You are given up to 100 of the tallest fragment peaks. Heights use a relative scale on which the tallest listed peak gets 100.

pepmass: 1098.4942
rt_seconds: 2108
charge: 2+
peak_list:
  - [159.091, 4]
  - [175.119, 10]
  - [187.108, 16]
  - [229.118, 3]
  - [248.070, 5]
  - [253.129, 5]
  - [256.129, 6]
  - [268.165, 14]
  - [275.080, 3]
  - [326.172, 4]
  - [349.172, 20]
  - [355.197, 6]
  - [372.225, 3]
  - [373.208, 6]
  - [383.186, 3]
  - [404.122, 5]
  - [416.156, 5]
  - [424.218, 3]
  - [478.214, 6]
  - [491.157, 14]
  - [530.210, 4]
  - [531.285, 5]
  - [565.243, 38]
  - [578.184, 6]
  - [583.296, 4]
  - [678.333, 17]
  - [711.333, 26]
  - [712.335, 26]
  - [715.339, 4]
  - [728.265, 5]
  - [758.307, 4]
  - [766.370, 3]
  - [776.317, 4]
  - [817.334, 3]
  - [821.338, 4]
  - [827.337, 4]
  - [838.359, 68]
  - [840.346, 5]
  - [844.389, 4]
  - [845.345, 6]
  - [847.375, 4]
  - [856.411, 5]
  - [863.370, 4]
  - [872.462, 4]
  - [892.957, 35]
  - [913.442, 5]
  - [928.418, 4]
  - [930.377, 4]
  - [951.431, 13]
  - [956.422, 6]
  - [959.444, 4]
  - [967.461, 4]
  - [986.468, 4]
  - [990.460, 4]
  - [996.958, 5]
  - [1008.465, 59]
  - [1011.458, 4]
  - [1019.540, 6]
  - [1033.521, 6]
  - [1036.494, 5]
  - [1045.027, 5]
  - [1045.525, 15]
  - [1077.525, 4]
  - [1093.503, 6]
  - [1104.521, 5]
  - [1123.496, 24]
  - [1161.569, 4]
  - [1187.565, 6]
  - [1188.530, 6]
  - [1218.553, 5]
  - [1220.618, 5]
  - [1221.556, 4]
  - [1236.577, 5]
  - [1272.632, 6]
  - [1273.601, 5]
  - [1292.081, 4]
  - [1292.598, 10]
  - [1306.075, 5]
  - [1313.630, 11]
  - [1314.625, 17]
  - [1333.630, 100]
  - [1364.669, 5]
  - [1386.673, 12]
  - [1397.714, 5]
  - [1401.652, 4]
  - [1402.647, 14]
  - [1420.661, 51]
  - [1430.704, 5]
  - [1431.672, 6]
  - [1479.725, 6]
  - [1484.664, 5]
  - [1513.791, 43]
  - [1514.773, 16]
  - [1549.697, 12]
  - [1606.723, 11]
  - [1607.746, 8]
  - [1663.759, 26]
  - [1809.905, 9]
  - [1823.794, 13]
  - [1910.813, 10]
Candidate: VSVSC(cam)GGESPLDGIC(cam)LSESDK
Certainty: 0.99
Modified residues: carbamidomethylation on C5 and carbamidomethylation on C15
Mass error: +0.7 ppm
Bond coverage: 17 of 20
Source protein: Transforming acidic coiled-coil-containing protein 1 (TACC1, O75410)
Position in protein: 583-603
Neutral mass: 2194.974 Da
Assignments:
  187.11 b2
  229.12 int(LD)
  248.07 int(SC(cam))
  268.17 b3-18
  275.08 int(C(cam)GG)
  326.17 int(PLD)
  349.17 y3
  355.20 b4-18
  373.21 b4
  404.12 int(C(cam)GGE)
  478.21 y4
  565.24 y5
  678.33 y6
  758.31 b8-18
  776.32 b8
  821.34 y7-17
  838.36 y7
  845.35 b9-18
  951.43 y8
  990.46 y9-18
  1008.47 y9
  1123.50 y10
  1188.53 b12
  1218.55 y11-18
  1236.58 y11
  1333.63 y12
  1402.65 y13-18
  1420.66 y13
  1549.70 y14
  1606.72 y15
  1663.76 y16
  1823.79 y17
  1910.81 y18

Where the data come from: Organism of origin: Homo sapiens. Sample details: run type: fraction series; strain: MHCC97H; material: cells; health: hepatocellular carcinoma; method: Q Exactive, data-dependent LC-MS/MS; fraction: fraction 2. The fragments were produced by HCD.